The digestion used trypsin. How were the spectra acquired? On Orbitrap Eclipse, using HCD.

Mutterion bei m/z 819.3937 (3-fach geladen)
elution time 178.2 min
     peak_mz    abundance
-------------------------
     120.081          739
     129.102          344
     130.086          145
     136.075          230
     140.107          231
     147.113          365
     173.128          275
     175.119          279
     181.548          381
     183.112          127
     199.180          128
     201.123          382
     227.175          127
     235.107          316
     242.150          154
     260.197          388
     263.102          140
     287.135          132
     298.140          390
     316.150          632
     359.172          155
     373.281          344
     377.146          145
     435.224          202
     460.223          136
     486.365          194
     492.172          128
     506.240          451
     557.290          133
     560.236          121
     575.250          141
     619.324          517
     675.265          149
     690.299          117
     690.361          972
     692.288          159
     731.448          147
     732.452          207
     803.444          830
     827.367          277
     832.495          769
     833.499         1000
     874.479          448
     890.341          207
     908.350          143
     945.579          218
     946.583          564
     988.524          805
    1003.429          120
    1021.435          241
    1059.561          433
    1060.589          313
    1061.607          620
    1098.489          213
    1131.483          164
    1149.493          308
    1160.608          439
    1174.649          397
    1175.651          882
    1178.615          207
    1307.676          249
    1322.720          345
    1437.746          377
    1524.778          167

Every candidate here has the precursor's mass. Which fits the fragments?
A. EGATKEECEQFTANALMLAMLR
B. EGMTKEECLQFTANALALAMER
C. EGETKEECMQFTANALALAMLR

It's B: EGMTKEECLQFTANALALAMER.

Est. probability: 99%
Labelled peaks: immonium F at 120.081, y1 at 175.119, y2-NH3 at 287.135, y4 at 506.240, b10++ at 575.250, y5 at 619.324, b12-H2O++ at 690.299, y6 at 690.361, y7 at 803.444, b15++ at 827.367, y8 at 874.479, b8-H2O at 890.341, b8 at 908.350, y9 at 988.524, b9-H2O at 1003.429, b9 at 1021.435, y10 at 1059.561, b10-H2O at 1131.483, b10 at 1149.493, y11 at 1160.608, y12 at 1307.676